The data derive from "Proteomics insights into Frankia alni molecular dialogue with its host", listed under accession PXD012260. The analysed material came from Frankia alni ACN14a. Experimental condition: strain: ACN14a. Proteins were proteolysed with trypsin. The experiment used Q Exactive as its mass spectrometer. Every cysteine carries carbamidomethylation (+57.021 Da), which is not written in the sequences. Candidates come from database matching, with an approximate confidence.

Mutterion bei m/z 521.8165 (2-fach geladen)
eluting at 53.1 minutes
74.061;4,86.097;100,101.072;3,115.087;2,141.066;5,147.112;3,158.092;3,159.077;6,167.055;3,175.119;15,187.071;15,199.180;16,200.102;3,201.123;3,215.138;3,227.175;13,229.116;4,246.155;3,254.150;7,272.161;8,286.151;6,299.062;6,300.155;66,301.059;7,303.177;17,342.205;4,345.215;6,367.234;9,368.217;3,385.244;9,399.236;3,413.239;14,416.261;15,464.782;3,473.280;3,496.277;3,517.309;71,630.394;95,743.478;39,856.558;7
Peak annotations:
| m/z | ion |
|---|---|
| 86.097 | imm. L/I |
| 630.394 | y6 |
| 517.309 | y5 |
| 300.155 | b3 |
| 743.478 | y7 |
| 303.177 | y3 |
| 199.180 | LL-CO internal |
| 187.071 | b2 |
| 175.119 | y1 |
| 416.261 | y4 |
| 413.239 | b4 |
| 227.175 | LL internal |
| 385.244 | a4 |
| 272.161 | a3 |
| 856.558 | y8 |
| 286.151 | y3-NH3 |
| 159.077 | a2 |
| 229.116 | DL internal |
| 74.061 | imm. T |
| 342.205 | DLL internal |
| 246.155 | y2 |
| 158.092 | y1-NH3 |
| 215.138 | IT internal |
| 399.236 | y4-NH3 |
| 201.123 | DL-CO internal |
Sequences that fit:
1. ADLLITLGAR (near certain, 99%)
Modified residues: none | Calculated monoisotopic mass: 1041.6182 Da | Matched intensity: 89% | Bonds covered: 8 of 9 | Observed mass: 1041.618 Da | Order taken from the database: A1-D2